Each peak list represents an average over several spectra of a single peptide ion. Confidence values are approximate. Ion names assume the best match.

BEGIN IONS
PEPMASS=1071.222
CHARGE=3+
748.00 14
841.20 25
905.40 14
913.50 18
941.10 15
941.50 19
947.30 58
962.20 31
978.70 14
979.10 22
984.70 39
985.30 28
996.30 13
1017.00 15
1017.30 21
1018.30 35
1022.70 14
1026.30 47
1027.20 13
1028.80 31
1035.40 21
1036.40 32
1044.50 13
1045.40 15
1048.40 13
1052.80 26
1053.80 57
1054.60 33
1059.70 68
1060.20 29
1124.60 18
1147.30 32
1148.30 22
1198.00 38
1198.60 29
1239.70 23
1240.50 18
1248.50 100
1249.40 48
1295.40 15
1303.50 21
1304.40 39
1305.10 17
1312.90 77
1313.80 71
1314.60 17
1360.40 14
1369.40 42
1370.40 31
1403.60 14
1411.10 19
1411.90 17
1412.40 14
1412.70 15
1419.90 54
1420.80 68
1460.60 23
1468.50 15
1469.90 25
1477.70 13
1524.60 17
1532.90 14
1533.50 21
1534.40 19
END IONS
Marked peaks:
748.00: y13^2+
841.20: y15^2+
905.40: y16^2+
913.50: y24^3+
962.20: y17^2+
984.70: y26^3+
1026.30: y18^2+
1044.50: b18^2+
1053.80: y9
1124.60: y10
1147.30: y20^2+
1198.00: y21^2+
1248.50: y22^2+
1312.90: y23^2+
1369.40: y24^2+
1419.90: y25^2+
Match: EMITLETTLEKLEGELQEANQSHQALKK [99%]
PTMs: none
Share of listed intensity explained: 34%
Cleavages seen: 14 of 27
Order taken from the database: E1-M2, L9-E10, G14-E15, L16-E18, N20-K28

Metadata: The sample was obtained from Rattus norvegicus. Fragmentation technique: CID. MS2 resolution: low (0.5 m/z tolerance).